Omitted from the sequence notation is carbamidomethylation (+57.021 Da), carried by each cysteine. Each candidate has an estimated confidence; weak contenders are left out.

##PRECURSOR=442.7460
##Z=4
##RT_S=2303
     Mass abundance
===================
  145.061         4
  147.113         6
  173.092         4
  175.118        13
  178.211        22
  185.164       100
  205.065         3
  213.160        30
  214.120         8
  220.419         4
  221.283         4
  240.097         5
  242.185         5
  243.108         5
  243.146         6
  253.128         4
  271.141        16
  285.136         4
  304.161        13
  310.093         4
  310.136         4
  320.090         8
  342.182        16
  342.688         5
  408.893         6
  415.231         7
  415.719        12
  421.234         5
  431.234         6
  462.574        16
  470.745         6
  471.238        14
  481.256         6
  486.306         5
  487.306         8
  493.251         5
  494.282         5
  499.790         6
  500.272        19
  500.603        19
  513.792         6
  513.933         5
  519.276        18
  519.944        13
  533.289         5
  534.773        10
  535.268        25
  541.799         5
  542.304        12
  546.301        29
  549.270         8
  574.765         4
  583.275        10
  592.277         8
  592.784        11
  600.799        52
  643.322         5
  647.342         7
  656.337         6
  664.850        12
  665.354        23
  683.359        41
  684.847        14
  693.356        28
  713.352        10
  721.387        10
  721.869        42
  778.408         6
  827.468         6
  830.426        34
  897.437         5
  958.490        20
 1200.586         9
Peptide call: LVIK[GG]NQQFHK[GG]ER
P(correct): 90%
Modifications: a diglycine remnant of ubiquitin on K4 and a diglycine remnant of ubiquitin on K10; Calculated monoisotopic mass: 1766.9540 Da; Mass error: +0.5 ppm; Backbone bonds with an ion: 9 of 11; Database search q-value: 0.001; Stretches of unproven order: L1-V2, N5-Q6
Peak annotations: 175.118 y1+, 185.164 a2+, 213.160 b2+, 243.108 internal NQ, 285.136 internal FH, 304.161 y2+, 342.182 y4++, 415.719 y5++, 470.745 y6-H2O++, 471.238 y6-NH3++, 519.276 y10+++, 534.773 y7-H2O++, 535.268 y7-NH3++, 546.301 y3+, 592.277 y8-NH3++, 592.784 y8-NH3++ 13C, 600.799 y8++, 665.354 y4-H2O+, 683.359 y4+, 713.352 y9-NH3++, 721.869 y9++, 778.408 y10++, 830.426 y5+, 958.490 y6+, 1200.586 y8+

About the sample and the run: Organism of origin: Homo sapiens. Sample details: strain: HEK293T; material: cells; genotype: mysterin RING finger mutant (H4014N) overexpression; extract: K-ε-GG ubiquitin remnant peptide enrichment. Cleavage enzyme: trypsin. Fragmentation was carried out by HCD, with Orbitrap Fusion Lumos as the instrument.